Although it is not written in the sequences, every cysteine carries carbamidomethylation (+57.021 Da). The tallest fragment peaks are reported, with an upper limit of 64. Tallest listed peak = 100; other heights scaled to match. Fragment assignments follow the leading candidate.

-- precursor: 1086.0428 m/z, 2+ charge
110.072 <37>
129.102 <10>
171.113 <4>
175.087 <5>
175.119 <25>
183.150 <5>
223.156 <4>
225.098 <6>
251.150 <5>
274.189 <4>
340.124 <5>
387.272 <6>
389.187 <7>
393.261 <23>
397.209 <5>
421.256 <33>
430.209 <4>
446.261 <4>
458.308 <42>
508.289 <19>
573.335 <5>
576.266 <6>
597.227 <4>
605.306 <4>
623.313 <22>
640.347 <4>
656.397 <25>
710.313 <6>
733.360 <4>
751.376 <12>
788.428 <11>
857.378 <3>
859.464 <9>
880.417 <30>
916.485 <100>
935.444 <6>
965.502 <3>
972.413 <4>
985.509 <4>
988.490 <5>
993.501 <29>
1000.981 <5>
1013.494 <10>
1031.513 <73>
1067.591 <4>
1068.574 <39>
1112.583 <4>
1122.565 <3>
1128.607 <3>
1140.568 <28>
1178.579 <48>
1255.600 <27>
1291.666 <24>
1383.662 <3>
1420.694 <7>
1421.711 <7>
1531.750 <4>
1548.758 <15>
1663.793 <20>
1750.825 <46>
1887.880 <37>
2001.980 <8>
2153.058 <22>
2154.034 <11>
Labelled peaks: 916.485 -> y9+ | 458.308 -> y4+ | 110.072 -> imm(H) | 421.256 -> b4+ | 880.417 -> b8+ | 993.501 -> b9+ | 1140.568 -> b10+ | 175.119 -> y1+ | 393.261 -> a4+ | 623.313 -> b6+ | 508.289 -> b5+ | 751.376 -> b7+ | 788.428 -> y7+ | 1013.494 -> y10-NH3+ | 859.464 -> y8+ | 225.098 -> int(HS) | 387.272 -> y3+ | 935.444 -> y17-NH3++ | 340.124 -> int(HSD) | 251.150 -> int(LH) | 573.335 -> y5+ | 223.156 -> int(LH-CO) | 171.113 -> b2+ | 733.360 -> b7-H2O+ | 274.189 -> y2+ | 605.306 -> b6-H2O+ | 965.502 -> a9+ | 1122.565 -> b10-H2O+
Leading candidate: GLLHSDQELFNGASQDALVR isolated at M+1 [probable]
Mods: none
Chemical formula: C93H148N28O32

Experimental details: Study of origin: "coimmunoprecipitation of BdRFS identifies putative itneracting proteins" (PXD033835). The sample was prepared from Brachypodium distachyon. The proteins were cleaved with trypsin. The mass spectrometer used for acquisition was Q Exactive HF. Fragments with a clear isotope pattern were recalculated as singly charged ions.